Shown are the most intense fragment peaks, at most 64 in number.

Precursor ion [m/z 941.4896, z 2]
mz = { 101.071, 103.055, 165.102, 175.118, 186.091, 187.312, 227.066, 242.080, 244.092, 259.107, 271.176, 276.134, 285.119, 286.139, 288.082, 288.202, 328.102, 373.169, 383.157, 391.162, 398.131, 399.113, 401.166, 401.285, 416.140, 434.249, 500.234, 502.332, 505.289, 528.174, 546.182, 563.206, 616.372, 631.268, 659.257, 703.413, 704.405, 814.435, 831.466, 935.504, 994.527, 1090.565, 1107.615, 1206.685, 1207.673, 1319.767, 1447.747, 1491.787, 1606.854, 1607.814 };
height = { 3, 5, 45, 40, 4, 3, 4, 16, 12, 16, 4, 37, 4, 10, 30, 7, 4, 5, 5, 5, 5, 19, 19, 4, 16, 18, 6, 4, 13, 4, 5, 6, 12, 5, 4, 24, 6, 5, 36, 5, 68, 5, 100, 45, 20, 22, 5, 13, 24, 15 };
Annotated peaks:
175.118 y(1) +R
288.202 y(2) +L
401.285 y(3) +I
502.332 y(4) +T
616.372 y(5) +N
703.413 y(6) +S
831.466 y(7) +Q
994.527 y(8) +Y
1107.615 y(9) +L
1206.685 y(10) +V
1319.767 y(11) +L
1491.787 y(13) +GD
1606.854 y(14) +D
276.134 b(2) +FQ
391.162 b(3) +D
563.206 b(5) +GD
271.176 y(2)-NH3
814.435 y(7)-NH3
259.107 b(2)-NH3
546.182 b(5)-NH3
659.257 b(6)-NH3
244.092 int. QD
286.139 int. GDL
288.082 int. DGD
401.166 int. DGDL
416.140 int. QDGD
101.071 immonium Q
What it could be: {"FQDGDLVLYQSNTILR": "99%"}
Backbone bonds with an ion: 13 of 15
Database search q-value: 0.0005
Order not shown by the fragments: F1-Q2, G4-D5

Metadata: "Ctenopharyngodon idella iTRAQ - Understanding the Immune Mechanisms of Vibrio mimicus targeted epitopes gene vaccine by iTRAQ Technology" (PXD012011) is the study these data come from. Biological source: Ctenopharyngodon idella. Protease used: trypsin. Tandem mass spectra were obtained on Q Exactive.